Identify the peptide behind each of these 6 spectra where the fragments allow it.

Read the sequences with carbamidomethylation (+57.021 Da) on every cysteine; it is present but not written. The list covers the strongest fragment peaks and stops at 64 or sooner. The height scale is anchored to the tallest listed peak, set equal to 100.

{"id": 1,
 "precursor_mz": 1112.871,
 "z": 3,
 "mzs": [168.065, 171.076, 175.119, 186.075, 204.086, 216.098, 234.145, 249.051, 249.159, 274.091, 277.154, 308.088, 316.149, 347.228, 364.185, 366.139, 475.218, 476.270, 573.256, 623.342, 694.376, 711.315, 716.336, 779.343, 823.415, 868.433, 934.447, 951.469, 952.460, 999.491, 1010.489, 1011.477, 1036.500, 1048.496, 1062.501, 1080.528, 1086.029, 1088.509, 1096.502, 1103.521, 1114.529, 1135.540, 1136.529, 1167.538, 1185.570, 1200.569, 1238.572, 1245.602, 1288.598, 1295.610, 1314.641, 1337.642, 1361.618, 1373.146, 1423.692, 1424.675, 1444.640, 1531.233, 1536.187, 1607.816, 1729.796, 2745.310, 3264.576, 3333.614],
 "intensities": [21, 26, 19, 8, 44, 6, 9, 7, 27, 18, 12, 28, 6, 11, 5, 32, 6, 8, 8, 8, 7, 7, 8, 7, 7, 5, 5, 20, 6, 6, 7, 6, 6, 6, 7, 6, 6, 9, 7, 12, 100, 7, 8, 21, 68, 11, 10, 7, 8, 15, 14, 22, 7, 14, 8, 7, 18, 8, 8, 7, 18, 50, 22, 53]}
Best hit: no confident match

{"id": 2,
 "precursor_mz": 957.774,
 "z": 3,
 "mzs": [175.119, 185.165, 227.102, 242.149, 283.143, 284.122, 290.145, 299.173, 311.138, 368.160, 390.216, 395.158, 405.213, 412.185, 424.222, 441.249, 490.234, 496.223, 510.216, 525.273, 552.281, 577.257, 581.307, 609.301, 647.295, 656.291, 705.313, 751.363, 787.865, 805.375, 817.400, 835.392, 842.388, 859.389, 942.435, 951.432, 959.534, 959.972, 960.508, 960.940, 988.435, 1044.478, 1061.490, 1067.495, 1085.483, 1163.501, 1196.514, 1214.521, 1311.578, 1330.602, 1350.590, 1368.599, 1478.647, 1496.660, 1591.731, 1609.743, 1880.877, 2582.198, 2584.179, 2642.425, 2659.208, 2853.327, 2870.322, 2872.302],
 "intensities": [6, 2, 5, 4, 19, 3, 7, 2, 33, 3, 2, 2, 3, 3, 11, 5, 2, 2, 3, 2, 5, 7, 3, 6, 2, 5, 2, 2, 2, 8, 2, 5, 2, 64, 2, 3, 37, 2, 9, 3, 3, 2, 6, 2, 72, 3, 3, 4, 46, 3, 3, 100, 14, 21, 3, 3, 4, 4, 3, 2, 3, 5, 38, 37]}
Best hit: no reliable match

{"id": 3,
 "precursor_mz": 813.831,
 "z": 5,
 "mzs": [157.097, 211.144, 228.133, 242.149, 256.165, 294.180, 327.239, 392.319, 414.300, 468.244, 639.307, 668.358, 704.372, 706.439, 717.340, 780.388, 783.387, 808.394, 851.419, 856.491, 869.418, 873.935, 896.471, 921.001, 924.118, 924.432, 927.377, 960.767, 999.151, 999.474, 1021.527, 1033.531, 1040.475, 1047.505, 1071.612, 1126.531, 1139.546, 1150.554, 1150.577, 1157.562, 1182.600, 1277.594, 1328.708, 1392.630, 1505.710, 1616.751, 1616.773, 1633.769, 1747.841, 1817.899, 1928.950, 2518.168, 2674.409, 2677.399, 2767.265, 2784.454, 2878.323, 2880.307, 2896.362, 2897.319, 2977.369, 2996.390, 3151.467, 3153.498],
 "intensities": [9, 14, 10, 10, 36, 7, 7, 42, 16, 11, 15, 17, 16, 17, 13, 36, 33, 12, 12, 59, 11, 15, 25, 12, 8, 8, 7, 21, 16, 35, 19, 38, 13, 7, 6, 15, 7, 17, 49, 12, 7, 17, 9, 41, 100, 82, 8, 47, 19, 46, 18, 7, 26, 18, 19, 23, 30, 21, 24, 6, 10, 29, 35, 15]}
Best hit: K[+14.0157]LHEEEIQELQAQIQEQHVQIDVDVSKPDLTAALR, speculative, 20% or KLHEE[+14.0157]EIQELQAQIQEQHVQIDVDVSKPDLTAALR, speculative, 5% or KLHE[+14.0157]EEIQELQAQIQEQHVQIDVDVSKPDLTAALR, speculative, 5% or KLHEEE[+14.0157]IQELQAQIQEQHVQIDVDVSKPDLTAALR, speculative, 5%
The peaks do not settle the modification site.
Peak labels under the best match: b6 (780.39), y8 (856.49), b8 (1021.53), y10 (1071.61), b9 (1150.58), y24-H2O^2 (1328.71), y24 (2674.41), y25-H2O (2784.45)

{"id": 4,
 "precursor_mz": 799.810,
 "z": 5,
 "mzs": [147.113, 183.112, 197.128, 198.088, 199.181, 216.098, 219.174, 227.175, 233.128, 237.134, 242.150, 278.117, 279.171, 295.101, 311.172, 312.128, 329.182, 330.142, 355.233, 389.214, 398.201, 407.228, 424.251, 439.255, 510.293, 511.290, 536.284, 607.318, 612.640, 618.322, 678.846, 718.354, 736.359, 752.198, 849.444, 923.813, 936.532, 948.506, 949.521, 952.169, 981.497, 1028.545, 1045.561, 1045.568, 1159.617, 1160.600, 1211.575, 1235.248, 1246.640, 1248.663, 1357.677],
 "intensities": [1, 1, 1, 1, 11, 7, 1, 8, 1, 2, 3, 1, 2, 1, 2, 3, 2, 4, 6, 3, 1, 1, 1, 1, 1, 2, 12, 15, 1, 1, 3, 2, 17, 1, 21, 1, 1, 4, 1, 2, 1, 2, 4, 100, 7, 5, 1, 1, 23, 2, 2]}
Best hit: LVM[+15.9949]SYVAAVCGKGEQVN[+0.9840]SVKEQLLQSNPVLEAFGNAK, tentative, 45% or LVM[+15.9949]SYVAAVCGKGEQVNSVKEQ[+0.9840]LLQSNPVLEAFGNAK, speculative, 10% or LVM[+15.9949]SYVAAVCGKGEQ[+0.9840]VNSVKEQLLQSNPVLEAFGNAK, speculative, 10% or LVM[+15.9949]SYVAAVCGKGEQVNSVKEQLLQ[+0.9840]SNPVLEAFGNAK, speculative, 10%
Peak labels under the best match: y1 (147.11), int PV (197.13), int QS-H2O (198.09), int LL-CO (199.18), int QS (216.10), int LL (227.18), int QL (242.15), int NPV (311.17), int QSN-H2O (312.13), int LQS (329.18), int QSN (330.14), int QLL (355.23), y4 (389.21), int SNPV (398.20), int PVLE (439.26), int PVLEA (510.29), y5 (536.28), y6 (607.32), y13-H2O^2 (678.85), y7-H2O (718.35), y7 (736.36), y8 (849.44), y9 (948.51), y10-NH3 (1028.55), y10 (1045.57), y11 (1159.62), y12 (1246.64), y23-H2O^2 (1248.66), y13-NH3 (1357.68)

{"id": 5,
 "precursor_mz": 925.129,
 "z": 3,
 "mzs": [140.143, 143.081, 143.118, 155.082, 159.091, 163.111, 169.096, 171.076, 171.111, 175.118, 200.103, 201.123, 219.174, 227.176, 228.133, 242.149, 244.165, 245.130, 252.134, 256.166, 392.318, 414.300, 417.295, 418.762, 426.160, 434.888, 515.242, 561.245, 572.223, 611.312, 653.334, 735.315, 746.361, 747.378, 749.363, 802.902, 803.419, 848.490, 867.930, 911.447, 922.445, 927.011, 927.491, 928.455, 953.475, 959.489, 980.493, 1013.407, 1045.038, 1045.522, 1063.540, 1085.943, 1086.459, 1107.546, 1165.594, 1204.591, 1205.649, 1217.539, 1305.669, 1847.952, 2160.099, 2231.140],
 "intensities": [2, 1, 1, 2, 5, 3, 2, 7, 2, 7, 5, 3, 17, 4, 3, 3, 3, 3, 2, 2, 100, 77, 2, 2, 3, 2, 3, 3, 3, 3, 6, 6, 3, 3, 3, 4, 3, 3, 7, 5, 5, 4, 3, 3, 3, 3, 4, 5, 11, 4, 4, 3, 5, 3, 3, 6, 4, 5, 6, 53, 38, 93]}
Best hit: EDAQVAAEILEIADTPSGDK[+14.0157]TSLETR, speculative, 25% or EDAQVAAEILEIADTPSGDKTSLE[+14.0157]TR, speculative, 10%
The peaks do not settle the modification site.
Peak labels under the best match: y1 (175.12), int VAA (242.15), b4-H2O (426.16), y12^2 (653.33), y14^2 (746.36), y15^2 (802.90), y7 (848.49), y19^2 (1045.04), y10 (1107.55), y22^2 (1165.59), y12 (1305.67), y20 (2160.10), y21 (2231.14)

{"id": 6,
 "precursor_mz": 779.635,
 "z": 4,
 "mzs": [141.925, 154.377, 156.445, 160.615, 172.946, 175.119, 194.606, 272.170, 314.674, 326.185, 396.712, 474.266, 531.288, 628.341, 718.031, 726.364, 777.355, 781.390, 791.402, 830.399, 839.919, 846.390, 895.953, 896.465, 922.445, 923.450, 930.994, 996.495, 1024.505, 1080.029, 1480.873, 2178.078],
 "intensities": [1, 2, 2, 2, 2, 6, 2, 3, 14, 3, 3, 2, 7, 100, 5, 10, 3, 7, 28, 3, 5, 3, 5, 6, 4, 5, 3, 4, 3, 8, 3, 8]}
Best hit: none found

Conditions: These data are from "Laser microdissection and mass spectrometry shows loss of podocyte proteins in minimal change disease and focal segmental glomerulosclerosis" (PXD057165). Biological source: Homo sapiens. Observational proteomic study comparing podocyte proteins in laser-microdissected glomeruli from kidney biopsies of adults with minimal change disease and primary focal segmental glomerulosclerosis against membranous nephropathy (proteinuric control) and time-zero kidney transplant biopsies (nonproteinuric control). Each case was processed and analysed separately by label-free LC-MS/MS. Proteins were subjected to digestion with trypsin. Mass spectrometer used: Q Exactive.